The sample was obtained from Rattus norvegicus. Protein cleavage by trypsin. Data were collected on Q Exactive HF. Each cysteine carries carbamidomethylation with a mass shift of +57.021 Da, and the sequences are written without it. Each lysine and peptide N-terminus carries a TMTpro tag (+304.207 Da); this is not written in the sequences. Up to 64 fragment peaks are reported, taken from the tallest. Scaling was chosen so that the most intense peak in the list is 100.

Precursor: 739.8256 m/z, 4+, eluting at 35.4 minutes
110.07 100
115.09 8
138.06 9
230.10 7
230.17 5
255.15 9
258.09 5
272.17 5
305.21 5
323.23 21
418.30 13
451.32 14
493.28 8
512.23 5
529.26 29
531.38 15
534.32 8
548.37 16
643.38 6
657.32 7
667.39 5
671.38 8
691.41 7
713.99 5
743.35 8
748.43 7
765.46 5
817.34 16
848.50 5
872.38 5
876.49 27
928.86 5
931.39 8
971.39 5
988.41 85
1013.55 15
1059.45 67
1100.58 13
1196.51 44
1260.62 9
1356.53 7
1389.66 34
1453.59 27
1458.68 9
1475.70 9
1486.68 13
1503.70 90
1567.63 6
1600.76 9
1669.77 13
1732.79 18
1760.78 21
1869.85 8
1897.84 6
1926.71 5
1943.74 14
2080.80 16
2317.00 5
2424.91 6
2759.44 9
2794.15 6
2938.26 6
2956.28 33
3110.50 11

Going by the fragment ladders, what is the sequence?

The precursor m/z of 739.8256 at charge 4+ translates to a neutral mass of 2955.273 Da.

y series, C-terminal end first, starting from the mass of water plus a proton (19.018):
y2 272.17: +253.15 = possibly P + R (order not shown)
y4 529.26: +257.09 = possibly C(+57.02) + P, or E + Q (order not shown)
y5 657.32: +128.06 = Q
y6 817.34: +160.02 = C(+57.02)
y7 931.39: +114.05 = N
y8 988.41: +57.02 = G
y9 1059.45: +71.04 = A
y10 1196.51: +137.06 = H
y11 1356.53: +160.02 = C(+57.02)
y12 1453.59: +97.06 = P
y13 1567.63: +114.04 = N
y 1943.74: +376.11 = a gap that this step does not resolve
y 2080.80: +137.06 = H
From the final y ion to the whole peptide (MH+): 875.48 = a gap that this step does not resolve

b series, read from the N-terminus, beginning at a proton (1.007):
b1 418.30: +417.29 = L/I with the terminal +304.21
b2 531.38: +113.08 = L/I
b3 691.41: +160.03 = C(+57.02)
b4 748.43: +57.02 = G
b5 876.49: +128.06 = Q
b6 1013.55: +137.06 = H
b7 1100.58: +87.03 = S
b8 1260.62: +160.04 = C(+57.02)
b9 1389.66: +129.04 = E
b10 1503.70: +114.04 = N
b11 1600.76: +97.06 = P
b12 1760.78: +160.02 = C(+57.02)
b13 1897.84: +137.06 = H

Together the steps give LLCGQHSCENPCHAGNCQ<257.09><253.15>, with each open stretch written as its mass. Mass does not tell L from I, so L stands for either.

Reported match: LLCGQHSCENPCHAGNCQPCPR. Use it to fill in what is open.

PC(+57.02) weighs 257.083, for the gap of 257.09.
PR weighs 253.154, for the gap of 253.15.
Peptide mass: 2955.274 Da (calculated).

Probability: 0.99
Labelled peaks: Imm-H (110.07), int(PC-CO) (230.10), y2-NH3 (255.15), int(PC) (258.09), y2 (272.17), tag ion (305.21), b1 (418.30), y4-NH3 (512.23), y4 (529.26), b2 (531.38), y5 (657.32), b3 (691.41), b16+++ (713.99), b10-H2O++ (743.35), b4 (748.43), y6 (817.34), a5 (848.50), b12-NH3++ (872.38), b5 (876.49), y15++ (928.86), y7 (931.39), y8-NH3 (971.39), y8 (988.41), b6 (1013.55), y9 (1059.45), b7 (1100.58), y10 (1196.51), b8 (1260.62), y11 (1356.53), b9 (1389.66), y12 (1453.59), a10 (1475.70), b10-NH3 (1486.68), b10 (1503.70), y13 (1567.63), b11 (1600.76), a12 (1732.79), b12 (1760.78), a13 (1869.85), b13 (1897.84), y16-NH3 (1926.71), y16 (1943.74), y17 (2080.80), prec (2956.28)